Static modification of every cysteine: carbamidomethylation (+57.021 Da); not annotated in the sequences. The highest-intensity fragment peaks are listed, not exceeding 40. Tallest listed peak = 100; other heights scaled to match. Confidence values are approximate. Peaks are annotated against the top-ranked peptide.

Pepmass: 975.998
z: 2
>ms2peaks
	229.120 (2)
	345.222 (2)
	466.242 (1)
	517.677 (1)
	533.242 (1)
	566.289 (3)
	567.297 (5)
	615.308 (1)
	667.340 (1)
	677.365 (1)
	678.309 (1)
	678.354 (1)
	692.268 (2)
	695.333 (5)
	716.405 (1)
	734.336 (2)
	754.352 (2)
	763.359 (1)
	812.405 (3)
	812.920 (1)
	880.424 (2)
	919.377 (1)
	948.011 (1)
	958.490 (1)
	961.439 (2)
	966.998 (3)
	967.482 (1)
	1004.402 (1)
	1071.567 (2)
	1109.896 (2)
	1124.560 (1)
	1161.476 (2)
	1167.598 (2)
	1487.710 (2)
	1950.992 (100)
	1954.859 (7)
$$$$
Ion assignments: 1950.992: prec+, 695.333: b6+, 566.289: b5+, 812.405: y14++, 966.998: prec-H2O++, 880.424: b8+, 1071.567: y9+, 345.222: y3+, 229.120: b2+, 734.336: b7-H2O+, 716.405: y6+, 967.482: prec-NH3++, 958.490: y8+, 667.340: a6+
Putative peptide: DLVHTEGQLQNEEIVAR
Certainty: high, 99%
Formula: C82H135N25O30; Theoretical neutral mass: 1949.9807 Da; Share of listed intensity explained: 76%; Source protein: Intraflagellar transport protein 25 homolog (Ift25, Q9D6H2); Location: 92-108; Measured neutral mass: 1949.981 Da; Order not fixed by the main ion series: D1-L2, H4-T5, G7-Q8, Q10-N11, E12-I14, V15-R17

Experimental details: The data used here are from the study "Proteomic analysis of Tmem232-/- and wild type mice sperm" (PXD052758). Sample: Mus musculus. The sample: material: sperm from caudal epididymis; time: 8 weeks old; multiplexed genotypes: Tmem232 knockout and wild type. The proteins underwent trypsin digestion. Note that the instrument was timsTOF Pro. Charge deconvolution was applied to those fragments whose charge was readable.